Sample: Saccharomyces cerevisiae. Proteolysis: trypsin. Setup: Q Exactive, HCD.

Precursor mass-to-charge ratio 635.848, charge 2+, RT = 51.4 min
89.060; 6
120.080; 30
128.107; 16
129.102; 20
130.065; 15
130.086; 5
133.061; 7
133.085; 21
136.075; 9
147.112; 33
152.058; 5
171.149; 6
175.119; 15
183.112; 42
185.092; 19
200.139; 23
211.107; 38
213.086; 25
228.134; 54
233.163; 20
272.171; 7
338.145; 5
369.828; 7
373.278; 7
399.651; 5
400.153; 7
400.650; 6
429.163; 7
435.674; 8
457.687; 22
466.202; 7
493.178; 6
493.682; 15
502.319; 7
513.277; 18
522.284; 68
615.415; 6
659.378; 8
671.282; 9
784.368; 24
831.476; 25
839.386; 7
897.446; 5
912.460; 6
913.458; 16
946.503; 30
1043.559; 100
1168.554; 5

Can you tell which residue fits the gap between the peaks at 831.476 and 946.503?
The interval measures 115.027 and matches aspartate (D), residue mass 115.027.

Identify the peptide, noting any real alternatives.
LNPDTDLELIK
Estimated confidence: 99%

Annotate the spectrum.
147.112 y1 +K, 373.278 y3 +LI, 502.319 y4 +E, 831.476 y7 +TDL, 946.503 y8 +D, 1043.559 y9 +P, 522.284 y9²⁺, 228.134 b2 +LN, 129.102 y1-H2O, 130.086 y1-NH3, 513.277 y9-H2O²⁺, 211.107 b2-NH3, 200.139 a2, 185.092 internal-PD-CO, 213.086 internal-PD, 671.282 internal-PDTDLE